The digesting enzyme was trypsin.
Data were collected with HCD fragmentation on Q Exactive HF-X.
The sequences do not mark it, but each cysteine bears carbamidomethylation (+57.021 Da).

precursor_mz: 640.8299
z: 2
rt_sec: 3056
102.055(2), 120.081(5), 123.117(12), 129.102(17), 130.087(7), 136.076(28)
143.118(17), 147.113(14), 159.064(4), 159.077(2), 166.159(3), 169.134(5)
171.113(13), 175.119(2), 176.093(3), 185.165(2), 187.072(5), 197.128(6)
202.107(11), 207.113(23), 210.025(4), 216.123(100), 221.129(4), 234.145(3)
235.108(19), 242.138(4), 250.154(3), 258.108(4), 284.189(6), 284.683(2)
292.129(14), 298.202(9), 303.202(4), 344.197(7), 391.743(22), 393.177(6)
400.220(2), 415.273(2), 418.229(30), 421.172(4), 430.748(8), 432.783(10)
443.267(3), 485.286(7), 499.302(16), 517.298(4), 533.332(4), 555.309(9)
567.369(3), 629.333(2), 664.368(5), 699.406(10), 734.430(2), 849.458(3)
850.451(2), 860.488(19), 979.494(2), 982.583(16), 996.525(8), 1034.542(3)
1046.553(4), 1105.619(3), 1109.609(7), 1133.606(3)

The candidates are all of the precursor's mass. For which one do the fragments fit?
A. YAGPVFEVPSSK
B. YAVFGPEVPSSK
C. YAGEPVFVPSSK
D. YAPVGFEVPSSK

(C)
Counting the matched b and y ions gives 7 for A, 6 for B, 11 for C and 6 for D.

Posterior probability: 0.99
Assignments:
- y1, 147.11
- y2, 234.15
- y4, 418.23
- y5, 517.30
- y6, 664.37
- y8, 860.49
- y8^2, 430.75
- y10, 1046.55
- b2, 235.11
- b3, 292.13
- b4, 421.17
- y1-H2O, 129.10
- y1-NH3, 130.09
- y4-H2O, 400.22
- a2, 207.11
- a4, 393.18
- AGE internal, 258.11
- PVF internal, 344.20
- PVFV internal, 443.27
- E immonium, 102.06
- F immonium, 120.08
- Y immonium, 136.08
Apparently also in the isolation window: AVIFDRFQGVK [z=2] - b2 171.11, y3 303.20, y6 734.43, b7 849.46, y8 996.53, b9 1034.54, y9 1109.61, b10 1133.61